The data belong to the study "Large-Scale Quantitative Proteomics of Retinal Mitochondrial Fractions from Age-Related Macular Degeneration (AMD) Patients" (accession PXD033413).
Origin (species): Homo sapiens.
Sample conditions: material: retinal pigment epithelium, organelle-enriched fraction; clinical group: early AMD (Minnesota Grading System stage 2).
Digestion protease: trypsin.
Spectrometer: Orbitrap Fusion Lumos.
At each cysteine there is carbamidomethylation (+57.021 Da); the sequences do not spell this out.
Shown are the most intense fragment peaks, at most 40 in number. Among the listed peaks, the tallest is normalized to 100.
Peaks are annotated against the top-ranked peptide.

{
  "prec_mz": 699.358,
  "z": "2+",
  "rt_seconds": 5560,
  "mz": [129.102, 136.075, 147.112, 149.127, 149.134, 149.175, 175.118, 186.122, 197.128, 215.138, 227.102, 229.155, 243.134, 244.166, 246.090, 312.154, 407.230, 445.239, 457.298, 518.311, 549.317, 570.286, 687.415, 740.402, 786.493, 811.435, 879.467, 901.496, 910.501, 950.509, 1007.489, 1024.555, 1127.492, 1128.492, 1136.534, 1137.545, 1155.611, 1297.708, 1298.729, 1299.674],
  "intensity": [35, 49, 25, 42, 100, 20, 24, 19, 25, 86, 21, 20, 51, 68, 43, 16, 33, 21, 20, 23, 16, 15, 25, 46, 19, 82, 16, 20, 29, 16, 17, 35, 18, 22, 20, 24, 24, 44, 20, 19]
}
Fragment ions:
* 129.102 = y1-H2O
* 136.075 = immonium Y
* 147.112 = y1
* 215.138 = a2
* 243.134 = b2
* 244.166 = y2
* 246.090 = int(MN)
* 407.230 = y3
* 570.286 = y4
* 740.402 = y6
* 811.435 = y7
* 910.501 = y8
* 1024.555 = y9
* 1136.534 = b10-H2O
* 1137.545 = b10-NH3
Putative peptide: ELMNVAGLYYPK (very high)
Molecular formula: C65H100N14O18S
Theoretical neutral mass: 1396.7061 Da
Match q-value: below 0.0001
Protein match: Cytosolic phospholipase A2 gamma (PLA2G4C, Q9UP65)
Taxon: Homo sapiens
Measured neutral mass: 1396.701 Da
Order not shown by the fragments: E1-L2, G7-L8